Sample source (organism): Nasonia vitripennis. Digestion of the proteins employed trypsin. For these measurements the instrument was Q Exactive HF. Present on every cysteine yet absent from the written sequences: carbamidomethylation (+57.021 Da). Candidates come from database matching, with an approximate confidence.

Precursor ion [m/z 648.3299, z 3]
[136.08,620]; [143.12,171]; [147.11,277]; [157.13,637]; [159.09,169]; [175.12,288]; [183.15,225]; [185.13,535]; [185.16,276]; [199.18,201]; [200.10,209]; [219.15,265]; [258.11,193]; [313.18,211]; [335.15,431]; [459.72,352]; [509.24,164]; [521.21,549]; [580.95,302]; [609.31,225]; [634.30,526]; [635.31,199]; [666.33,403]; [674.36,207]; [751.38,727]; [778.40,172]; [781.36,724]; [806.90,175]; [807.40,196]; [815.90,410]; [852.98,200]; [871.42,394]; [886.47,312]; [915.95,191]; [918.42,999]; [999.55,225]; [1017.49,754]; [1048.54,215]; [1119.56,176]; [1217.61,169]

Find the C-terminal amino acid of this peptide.
It is arginine (R).

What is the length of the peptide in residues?
Its length is 17 residues.

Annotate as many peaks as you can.
157.13 = a2+ | 175.12 = y1+ | 185.13 = b2+ | 200.10 = AQ internal | 258.11 = QE internal | 313.18 = b3+ | 335.15 = y2+ | 459.72 = y7++ | 509.24 = y8++ | 521.21 = y4+ | 609.31 = y10++ | 634.30 = y5+ | 666.33 = y11++ | 751.38 = y13++ | 781.36 = y6+ | 806.90 = y14-H2O++ | 807.40 = y14-H2O++ isotope | 815.90 = y14++ | 871.42 = y15-NH3++ | 918.42 = y7+ | 1017.49 = y8+ | 1217.61 = y10+

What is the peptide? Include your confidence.
LAQEGLNSIVHFIGECR
Match probability: 99%
Alternative assignments: none close

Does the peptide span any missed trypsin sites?
None.

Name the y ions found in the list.
y1, y2, y4, y5, y6, y7, y8, y10, y11, y13 and y14.

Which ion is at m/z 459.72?
At m/z 459.72: y7++, corresponding to the last 7 residues (HFIGECR), charge 2+.

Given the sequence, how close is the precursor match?
By calculation the m/z is 648.3316, which means an error of -2.7 ppm.